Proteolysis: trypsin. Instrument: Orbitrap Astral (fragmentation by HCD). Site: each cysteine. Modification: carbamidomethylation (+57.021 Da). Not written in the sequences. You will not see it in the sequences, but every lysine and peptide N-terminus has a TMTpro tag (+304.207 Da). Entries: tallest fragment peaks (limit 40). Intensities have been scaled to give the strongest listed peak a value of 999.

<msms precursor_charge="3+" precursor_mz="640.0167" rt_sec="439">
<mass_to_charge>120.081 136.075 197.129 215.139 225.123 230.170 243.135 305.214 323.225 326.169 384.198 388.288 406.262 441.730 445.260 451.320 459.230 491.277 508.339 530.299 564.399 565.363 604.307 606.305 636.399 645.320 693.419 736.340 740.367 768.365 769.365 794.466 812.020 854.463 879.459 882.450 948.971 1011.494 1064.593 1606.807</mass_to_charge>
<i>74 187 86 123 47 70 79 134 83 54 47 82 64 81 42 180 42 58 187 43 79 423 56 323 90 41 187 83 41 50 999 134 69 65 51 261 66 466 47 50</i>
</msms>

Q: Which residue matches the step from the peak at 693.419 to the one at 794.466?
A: gap=101.047; residue=threonine (T); residue mass=101.048

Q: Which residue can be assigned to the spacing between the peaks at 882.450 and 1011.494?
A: Subtraction gives 129.044, which matches the residue mass of glutamate (E) (129.043).

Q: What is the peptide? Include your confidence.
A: ADDYIEITGAGGK
How sure: 0.99

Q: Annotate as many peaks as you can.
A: 451.320: y1 | 508.339: y2 | 565.363: y3 | 636.399: y4 | 693.419: y5 | 794.466: y6 | 491.277: b2 | 606.305: b3 | 769.365: b4 | 882.450: b5 | 1011.494: b6 | 197.129: IT-H2O internal | 215.139: IT internal | 225.123: IE-H2O internal | 243.135: IE internal | 136.075: Imm-Y | 305.214: tag ion

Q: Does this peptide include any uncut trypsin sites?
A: None present.

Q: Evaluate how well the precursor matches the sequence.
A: Theoretical m/z = 640.0186, thus error = -3.0 ppm.

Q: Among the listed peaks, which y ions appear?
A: y1, y2, y3, y4, y5 and y6.

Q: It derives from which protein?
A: Deoxynucleoside triphosphate triphosphohydrolase SAMHD1 (SAMHD1, Q9Y3Z3), residues 393 to 405.